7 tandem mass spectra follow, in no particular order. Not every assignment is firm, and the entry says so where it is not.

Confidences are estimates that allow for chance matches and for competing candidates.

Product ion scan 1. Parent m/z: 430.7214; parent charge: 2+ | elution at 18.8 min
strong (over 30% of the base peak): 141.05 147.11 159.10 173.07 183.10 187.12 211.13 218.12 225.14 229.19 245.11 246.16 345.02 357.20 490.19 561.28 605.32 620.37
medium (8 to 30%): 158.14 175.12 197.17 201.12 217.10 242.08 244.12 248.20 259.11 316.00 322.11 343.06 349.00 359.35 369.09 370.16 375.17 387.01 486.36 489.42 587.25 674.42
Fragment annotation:
- y1 +K, 147.11
- y2 +V, 246.16
- y3 +E, 375.17
- y4 +N[Deamidated], 490.19
- y5 +A, 561.28
- y6 +L, 674.42
- b2 +GE, 187.12
- a2, 159.10
- a6, 587.25
Assignment: GELAN[Deamidated]EVK
Match confidence: very strong, 98%
Not ruled out: none close
Modifications: deamidation on N5
Intensity explained: 34%

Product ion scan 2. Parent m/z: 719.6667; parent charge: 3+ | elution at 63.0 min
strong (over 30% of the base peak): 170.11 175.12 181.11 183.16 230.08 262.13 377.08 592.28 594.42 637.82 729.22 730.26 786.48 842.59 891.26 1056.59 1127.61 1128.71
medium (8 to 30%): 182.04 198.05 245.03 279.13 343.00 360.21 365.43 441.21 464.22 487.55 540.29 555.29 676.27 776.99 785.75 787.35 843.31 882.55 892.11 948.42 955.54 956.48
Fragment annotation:
- y1 +R, 175.12
- y4 +SSD, 464.22
- y5 +Q, 592.28
- y6 +H, 729.22
- y6²⁺, 365.43
- y8 +LL, 955.54
- y9 +T, 1056.59
- y10 +A, 1127.61
- y14²⁺, 785.75
- y15²⁺ +L, 842.59
- y16³⁺ +P, 594.42
- y17²⁺ +D, 948.42
- b2 +NM[Oxidation], 262.13
- b3 +D, 377.08
- y10-H2O²⁺, 555.29
- y14-H2O²⁺, 776.99
- b2-NH3, 245.03
- y3-NH3 or b3-NH3, 360.21
- y16²⁺ or b16²⁺, 891.26
- y6 M+1, 730.26
Assignment: NM[Oxidation]DPLN[Deamidated]DNVATLLHQSSDR
Match confidence: weak, 45%
Not ruled out: NM[Oxidation]DPLNDN[Deamidated]VATLLHQSSDR [weak, 40%]
Same sequence; the site is what is uncertain.

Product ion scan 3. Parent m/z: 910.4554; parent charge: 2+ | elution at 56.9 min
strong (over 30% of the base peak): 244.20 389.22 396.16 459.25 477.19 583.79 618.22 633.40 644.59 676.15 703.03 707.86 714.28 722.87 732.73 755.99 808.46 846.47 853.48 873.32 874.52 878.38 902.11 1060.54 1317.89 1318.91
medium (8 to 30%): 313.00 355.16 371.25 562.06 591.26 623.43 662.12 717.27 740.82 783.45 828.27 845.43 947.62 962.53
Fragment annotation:
- y4, 477.19
- y8, 947.62
- y9 +L, 1060.54
- y14²⁺, 846.47
- b3 +KME, 389.22
- b7, 873.32
- b3-H2O, 371.25
- a7, 845.43
Assignment: KMEEEILLLEDQ[Deamidated]NSK
Match confidence: very weak, 30%
Not ruled out: KMEEEILLLEDQN[Deamidated]SK [very weak, 10%]; something unlisted [weak, 60%]
Same sequence; the site is what is uncertain.

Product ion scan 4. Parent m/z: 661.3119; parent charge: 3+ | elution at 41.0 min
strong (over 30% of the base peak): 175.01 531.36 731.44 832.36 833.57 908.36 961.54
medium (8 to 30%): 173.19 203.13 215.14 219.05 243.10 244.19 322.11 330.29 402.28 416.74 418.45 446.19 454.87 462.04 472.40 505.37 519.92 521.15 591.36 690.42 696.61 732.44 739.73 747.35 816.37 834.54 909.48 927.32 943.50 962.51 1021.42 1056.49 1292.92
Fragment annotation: no assignments
Assignment: no reliable match

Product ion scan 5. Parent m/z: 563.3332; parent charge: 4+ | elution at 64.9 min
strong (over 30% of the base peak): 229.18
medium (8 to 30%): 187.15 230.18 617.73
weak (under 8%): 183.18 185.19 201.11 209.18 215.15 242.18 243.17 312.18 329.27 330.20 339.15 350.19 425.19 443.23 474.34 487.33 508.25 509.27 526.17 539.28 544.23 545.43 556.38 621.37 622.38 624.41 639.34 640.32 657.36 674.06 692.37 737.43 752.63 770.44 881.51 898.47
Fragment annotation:
- y4, 487.33
- y5 +H, 624.41
- y6 +L, 737.43
- y11²⁺, 617.73
- b3 +LVH, 350.19
- b6 +LQT, 692.37
- a2, 185.19
Assignment: LVHLQTLVLN[Deamidated]GNPLLHAQLR
Match confidence: very weak, 25%
Not ruled out: LVHLQTLVLNGN[Deamidated]PLLHAQLR [very weak, 5%]; something unlisted [moderate, 70%]
Same sequence; the site is what is uncertain.

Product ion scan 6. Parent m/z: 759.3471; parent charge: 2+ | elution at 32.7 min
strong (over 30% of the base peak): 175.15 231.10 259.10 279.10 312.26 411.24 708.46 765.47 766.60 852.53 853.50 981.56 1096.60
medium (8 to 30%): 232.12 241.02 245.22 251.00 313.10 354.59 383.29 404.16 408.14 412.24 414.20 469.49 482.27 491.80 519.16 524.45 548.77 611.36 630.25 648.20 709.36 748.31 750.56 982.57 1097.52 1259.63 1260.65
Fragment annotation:
- y1 +R, 175.15
- y2 +H, 312.26
- y3 +V, 411.24
- y4 +I, 524.45
- y5 +S, 611.36
- y6 +P, 708.46
- y7 +G, 765.47
- y7²⁺, 383.29
- y8 +S, 852.53
- y9 +E, 981.56
- y10 +D, 1096.60
- y10²⁺, 548.77
- y11 +Y, 1259.63
- y11²⁺, 630.25
- b2 +Q[Deamidated]E, 259.10
- y9-H2O²⁺, 482.27
- b2-H2O, 241.02
- b3-H2O, 404.16
- b4-H2O, 519.16
- b5-H2O, 648.20
- a2, 231.10
- p-H2O²⁺, 750.56
- y3 M+1, 412.24
- y6 M+1, 709.36
- y7 M+1, 766.60
- y8 M+1, 853.50
- y9 M+1, 982.57
- y10 M+1, 1097.52
- y11 M+1, 1260.65
Assignment: Q[Deamidated]EYDESGPSIVHR
Match confidence: strong, 90%
Not ruled out: none close
Modifications: deamidation on Q1
Intensity explained: 86%

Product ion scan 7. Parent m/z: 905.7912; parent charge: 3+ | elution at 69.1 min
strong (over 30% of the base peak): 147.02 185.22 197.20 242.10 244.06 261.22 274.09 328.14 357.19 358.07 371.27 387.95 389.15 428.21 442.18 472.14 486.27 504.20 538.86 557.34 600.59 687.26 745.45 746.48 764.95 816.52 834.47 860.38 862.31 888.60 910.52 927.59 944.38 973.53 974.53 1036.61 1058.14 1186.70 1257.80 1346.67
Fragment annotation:
- y1 +K, 147.02
- y3 +EL, 389.15
- y4 +D, 504.20
- y7 +AQI, 816.52
- y8 +Q, 944.38
- y10 +EL, 1186.70
- y11 +A, 1257.80
- y18²⁺, 1036.61
- b2 +KL, 242.10
- b3 +D, 357.19
- b8, 860.38
- b9 +L, 973.53
- y6 or b7, 745.45
Assignment: KLDGETTDLQDQ[Deamidated]IAELQAQIDELK
Match confidence: weak, 50%
Not ruled out: KLDGETTDLQ[Deamidated]DQIAELQAQIDELK [weak, 40%]
Same sequence; the site is what is uncertain.

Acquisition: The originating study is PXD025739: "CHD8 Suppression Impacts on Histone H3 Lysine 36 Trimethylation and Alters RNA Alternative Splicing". Biological source: Homo sapiens. The proteins were cleaved with trypsin. The spectra come from Orbitrap Fusion, and fragmentation was by HCD. Low-resolution MS/MS; allow 0.5 m/z on fragment masses.